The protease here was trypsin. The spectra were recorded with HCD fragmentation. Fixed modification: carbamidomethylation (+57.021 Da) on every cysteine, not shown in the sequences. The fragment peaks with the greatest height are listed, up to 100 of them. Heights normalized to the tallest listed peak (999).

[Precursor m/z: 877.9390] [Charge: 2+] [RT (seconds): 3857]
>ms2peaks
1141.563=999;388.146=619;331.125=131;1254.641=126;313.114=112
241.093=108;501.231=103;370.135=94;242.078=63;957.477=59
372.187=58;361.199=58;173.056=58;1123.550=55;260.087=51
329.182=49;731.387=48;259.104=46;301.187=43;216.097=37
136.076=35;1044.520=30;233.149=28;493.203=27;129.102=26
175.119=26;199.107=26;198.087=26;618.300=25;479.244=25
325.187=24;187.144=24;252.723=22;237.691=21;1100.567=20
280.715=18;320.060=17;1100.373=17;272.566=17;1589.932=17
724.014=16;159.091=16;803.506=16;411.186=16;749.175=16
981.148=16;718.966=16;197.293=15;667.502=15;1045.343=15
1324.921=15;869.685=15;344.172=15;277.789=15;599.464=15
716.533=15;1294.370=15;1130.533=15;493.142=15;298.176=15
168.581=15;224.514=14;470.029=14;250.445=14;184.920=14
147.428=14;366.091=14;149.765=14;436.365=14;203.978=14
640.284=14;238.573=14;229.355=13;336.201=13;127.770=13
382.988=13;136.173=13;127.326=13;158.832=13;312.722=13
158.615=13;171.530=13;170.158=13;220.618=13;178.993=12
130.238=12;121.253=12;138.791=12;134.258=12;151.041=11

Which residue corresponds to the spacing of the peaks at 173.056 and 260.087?
The gap comes to 87.031. The residue that fits is serine (S), residue mass 87.032.

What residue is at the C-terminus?
It is arginine (R).

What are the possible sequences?
[Carbamyl]-ESAGLIPSPELQEWR (99%)

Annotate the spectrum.
159.091 W immonium; 173.056 b1; 175.119 y1; 198.087 int SAG-H2O; 216.097 int SAG; 242.078 b2-H2O; 260.087 b2; 298.176 int IPS; 313.114 b3-H2O; 329.182 int SAGL; 331.125 b3; 344.172 y2-NH3; 361.199 y2; 370.135 b4-H2O; 388.146 b4; 411.186 int PSPE; 479.244 y7 2+; 501.231 b5; 618.300 y4; 731.387 y5; 957.477 y7; 1044.520 y8; 1123.550 y9-H2O; 1141.563 y9; 1254.641 y10

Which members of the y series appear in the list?
y1, y2, y4, y5, y7, y8, y9 and y10.

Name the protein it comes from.
55 kDa erythrocyte membrane protein (MPP1, Q00013), residues 213 to 227.

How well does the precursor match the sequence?
Error 0.0 ppm vs. calculated m/z 877.9390.

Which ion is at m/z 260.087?
m/z 260.087 is assigned as b2, that is, the first 2 residues (ES), charge 1+.